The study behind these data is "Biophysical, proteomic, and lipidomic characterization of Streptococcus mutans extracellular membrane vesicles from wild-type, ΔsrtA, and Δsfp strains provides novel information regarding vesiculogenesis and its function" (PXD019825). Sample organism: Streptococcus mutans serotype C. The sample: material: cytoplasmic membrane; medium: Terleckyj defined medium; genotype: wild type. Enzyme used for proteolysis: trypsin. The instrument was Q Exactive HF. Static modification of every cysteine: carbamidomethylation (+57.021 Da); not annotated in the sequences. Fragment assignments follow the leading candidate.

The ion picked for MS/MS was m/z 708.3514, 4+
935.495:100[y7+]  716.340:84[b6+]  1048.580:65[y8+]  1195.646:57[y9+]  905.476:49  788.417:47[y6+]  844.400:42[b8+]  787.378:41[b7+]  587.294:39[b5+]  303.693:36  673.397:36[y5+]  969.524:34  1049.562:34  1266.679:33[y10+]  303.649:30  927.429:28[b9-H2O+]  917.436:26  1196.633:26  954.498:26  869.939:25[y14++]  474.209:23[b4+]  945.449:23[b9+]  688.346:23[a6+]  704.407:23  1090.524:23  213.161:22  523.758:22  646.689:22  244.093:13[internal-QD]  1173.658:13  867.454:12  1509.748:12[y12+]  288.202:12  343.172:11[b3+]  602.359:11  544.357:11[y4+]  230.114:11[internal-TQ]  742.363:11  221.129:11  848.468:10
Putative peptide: ARDMIEAGTFTQDQAFLFDEQIRK, very strong
PTMs: none; Calculated mass: 2829.3756 Da; Precursor mass error: +0.3 ppm; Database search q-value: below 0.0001; Source protein: U32 family peptidase (IGS65_004265, A0AAX1K5F0); Residues: 264-287; Protein's organism: Streptococcus mutans; Precursor neutral mass: 2829.376 Da